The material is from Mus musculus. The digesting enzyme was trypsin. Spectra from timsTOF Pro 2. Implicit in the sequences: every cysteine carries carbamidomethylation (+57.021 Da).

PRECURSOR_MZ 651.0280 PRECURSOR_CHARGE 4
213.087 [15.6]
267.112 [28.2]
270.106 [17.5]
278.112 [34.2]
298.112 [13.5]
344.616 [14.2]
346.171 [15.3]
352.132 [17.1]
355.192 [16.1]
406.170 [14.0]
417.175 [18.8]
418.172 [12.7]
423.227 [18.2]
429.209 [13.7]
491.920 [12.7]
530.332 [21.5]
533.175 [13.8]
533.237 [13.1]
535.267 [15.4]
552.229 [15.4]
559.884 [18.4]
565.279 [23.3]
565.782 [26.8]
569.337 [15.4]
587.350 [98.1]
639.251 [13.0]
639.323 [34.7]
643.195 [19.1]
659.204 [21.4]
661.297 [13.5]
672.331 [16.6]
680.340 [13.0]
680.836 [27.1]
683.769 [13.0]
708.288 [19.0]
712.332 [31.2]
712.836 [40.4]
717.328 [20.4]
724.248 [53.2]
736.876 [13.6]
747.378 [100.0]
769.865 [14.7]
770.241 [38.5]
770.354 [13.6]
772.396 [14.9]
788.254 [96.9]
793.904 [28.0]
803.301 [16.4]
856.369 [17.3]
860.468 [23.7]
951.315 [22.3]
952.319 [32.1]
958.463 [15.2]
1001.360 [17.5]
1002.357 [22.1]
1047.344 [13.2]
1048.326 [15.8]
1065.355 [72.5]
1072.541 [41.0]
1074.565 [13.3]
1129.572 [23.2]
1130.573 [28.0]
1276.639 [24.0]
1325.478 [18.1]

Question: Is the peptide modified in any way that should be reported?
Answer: Yes, oxidation on M2 and oxidation on M11.

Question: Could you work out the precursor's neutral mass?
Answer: A neutral mass of 2600.083 Da follows from (m/z − 1.00728) × 4.

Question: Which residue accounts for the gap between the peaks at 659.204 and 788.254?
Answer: Gap 129.050: glutamate (E), residue mass 129.043.

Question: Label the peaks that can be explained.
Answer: 530.332 (y5), 587.350 (y6), 747.378 (y7), 860.468 (y8), 1072.541 (y10), 1129.572 (y11), 565.279 (y11 2+), 1276.639 (y12), 712.332 (y13 2+), 659.204 (b6), 788.254 (b7), 951.315 (b8), 1065.355 (b9), 533.175 (b9 2+), 1325.478 (b11), 569.337 (y6-H2O), 958.463 (y9-NH3), 680.340 (y13-CH4SO 2+), 724.248 (b7-CH4SO), 770.241 (b7-H2O), 1001.360 (b9-CH4SO), 1047.344 (b9-H2O), 1048.326 (b9-NH3), 213.087 (internal PD), 270.106 (internal GPD), 278.112 (internal YN), 352.132 (internal M(ox)FG), 417.175 (internal FGPD), 565.782 (y11 2+ M+1), 712.836 (y13 2+ M+1), 1002.357 (b9-CH4SO M+1), 1130.573 (y11 M+1)

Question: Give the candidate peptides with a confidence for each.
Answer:
- DM(ox)HGDSEYNIM(ox)FGPDICGPGTKK	99%

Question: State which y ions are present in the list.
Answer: y5, y6, y7, y8, y10, y11, y12 and y13.

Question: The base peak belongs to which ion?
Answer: What appears at m/z 747.378 is y7, namely the last 7 residues (CGPGTKK), charge 1+.

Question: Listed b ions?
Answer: b6, b7, b8, b9 and b11.